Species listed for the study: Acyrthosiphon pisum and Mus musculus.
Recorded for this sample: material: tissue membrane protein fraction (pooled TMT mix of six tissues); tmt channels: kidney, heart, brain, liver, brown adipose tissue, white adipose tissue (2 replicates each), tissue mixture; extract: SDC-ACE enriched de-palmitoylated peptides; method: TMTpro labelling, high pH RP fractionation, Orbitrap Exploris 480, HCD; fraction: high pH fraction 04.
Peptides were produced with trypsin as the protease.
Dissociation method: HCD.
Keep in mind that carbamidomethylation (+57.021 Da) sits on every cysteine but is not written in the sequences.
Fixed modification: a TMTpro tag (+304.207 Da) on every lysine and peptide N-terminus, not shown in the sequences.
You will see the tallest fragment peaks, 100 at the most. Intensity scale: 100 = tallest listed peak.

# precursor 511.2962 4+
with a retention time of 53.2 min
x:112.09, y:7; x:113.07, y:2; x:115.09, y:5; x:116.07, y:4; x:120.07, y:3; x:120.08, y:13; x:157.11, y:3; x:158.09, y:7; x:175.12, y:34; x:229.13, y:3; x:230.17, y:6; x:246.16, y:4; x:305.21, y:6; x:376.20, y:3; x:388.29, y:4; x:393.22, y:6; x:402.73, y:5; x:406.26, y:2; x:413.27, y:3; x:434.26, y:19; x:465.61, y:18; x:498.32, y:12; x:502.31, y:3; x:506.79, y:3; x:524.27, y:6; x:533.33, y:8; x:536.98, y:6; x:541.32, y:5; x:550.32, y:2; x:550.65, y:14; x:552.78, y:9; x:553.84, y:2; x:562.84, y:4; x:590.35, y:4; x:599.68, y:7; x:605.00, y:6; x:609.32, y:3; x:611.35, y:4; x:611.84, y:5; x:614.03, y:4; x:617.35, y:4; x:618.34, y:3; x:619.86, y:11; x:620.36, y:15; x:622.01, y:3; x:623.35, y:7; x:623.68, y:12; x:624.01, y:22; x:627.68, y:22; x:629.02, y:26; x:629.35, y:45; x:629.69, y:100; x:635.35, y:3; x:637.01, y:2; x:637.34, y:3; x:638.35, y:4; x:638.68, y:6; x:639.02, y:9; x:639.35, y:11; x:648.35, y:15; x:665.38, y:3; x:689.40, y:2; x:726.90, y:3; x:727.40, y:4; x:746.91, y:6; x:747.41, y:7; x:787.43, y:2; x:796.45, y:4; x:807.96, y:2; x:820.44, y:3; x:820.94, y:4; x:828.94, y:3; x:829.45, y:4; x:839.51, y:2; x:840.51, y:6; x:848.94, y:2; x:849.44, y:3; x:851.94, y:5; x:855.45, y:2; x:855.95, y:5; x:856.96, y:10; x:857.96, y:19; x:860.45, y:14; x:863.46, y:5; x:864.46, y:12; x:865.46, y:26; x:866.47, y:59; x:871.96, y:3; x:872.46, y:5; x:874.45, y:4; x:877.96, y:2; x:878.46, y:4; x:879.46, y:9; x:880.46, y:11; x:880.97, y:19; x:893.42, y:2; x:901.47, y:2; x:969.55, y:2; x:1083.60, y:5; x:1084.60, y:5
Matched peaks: 175.12 y1 | 246.16 y2 | 393.22 y3 | 413.27 y4++ | 498.32 y6++ | 562.84 y7++ | 619.86 y8++ | 465.61 y9+++ | 536.98 y11+++ | 434.26 b1 | 533.33 b2 | 648.35 b3 | 402.73 b4++ | 524.27 b6++ | 552.78 b7++ | 609.32 b8++ | 550.65 b9+++ | 599.68 b10+++ | 623.35 b11+++ | 157.11 y1-H2O | 158.09 y1-NH3 | 229.13 y2-NH3 | 376.20 y3-NH3 | 553.84 y7-H2O++ | 611.35 y8-NH3++ | 689.40 y9-NH3++ | 746.91 y10-NH3++ | 796.45 y11-NH3++ | 787.43 b4-NH3 | 901.47 b5-NH3 | 406.26 a1 | 620.36 a3 | 506.79 prec-H2O++++ | 112.09 imm R-NH3 | 120.08 imm F | 305.21 tag ion | 747.41 y10-NH3++ M+1
ID: EVDRNEGLKFAR
Estimated confidence: 99%
Formula: C77[13C]14H150N22[15N]4O26
Calculated mass: 2041.1566 Da
Error: -0.4 ppm
Backbone bonds with an ion: 11 of 11
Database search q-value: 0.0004
Protein: Ras-related protein Rab-18 (Rab18, P35293)
Protein positions: 130-141
Organism: Mus musculus
Measured neutral mass: 2041.156 Da
Order taken from the database: none